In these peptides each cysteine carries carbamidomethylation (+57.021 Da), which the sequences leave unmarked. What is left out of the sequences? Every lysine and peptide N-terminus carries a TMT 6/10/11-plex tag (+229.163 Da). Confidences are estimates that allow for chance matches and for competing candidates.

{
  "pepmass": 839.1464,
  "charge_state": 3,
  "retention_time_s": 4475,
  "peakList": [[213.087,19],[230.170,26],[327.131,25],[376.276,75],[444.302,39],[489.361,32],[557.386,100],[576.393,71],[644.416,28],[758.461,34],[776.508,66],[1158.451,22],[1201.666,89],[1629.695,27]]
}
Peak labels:
y1 +K: 376.276
y2 +L: 489.361
y3 +S: 576.393
y5 +TV: 776.508
b2 +TI: 444.302
b3 +L: 557.386
b4 +S: 644.416
b5 +N: 758.461
b9: 1201.666
int. PD: 213.087
int. PDN: 327.131
intact tag: 230.170
Proposed sequence: TILSNQTVDIPDNVTVSLK
Conf.: confident
Monoisotopic mass: 2514.4311 Da
Precursor error: -5.4 ppm
Share of listed intensity explained: 93%
Backbone bonds with an ion: 9 of 18
From protein: Large ribosomal subunit protein uL6 (rpl9, Q6DRM3)
Protein positions: 3-21
Organism: Danio rerio
Measured neutral mass: 2514.417 Da
Residues the ladder does not order: T1-I2, Q6-D9, I10-V14, T15-V16

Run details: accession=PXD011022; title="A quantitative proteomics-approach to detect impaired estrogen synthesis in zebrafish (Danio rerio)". Source organism: Danio rerio. The protein sample was treated with trypsin for digestion. The instrument was Q Exactive.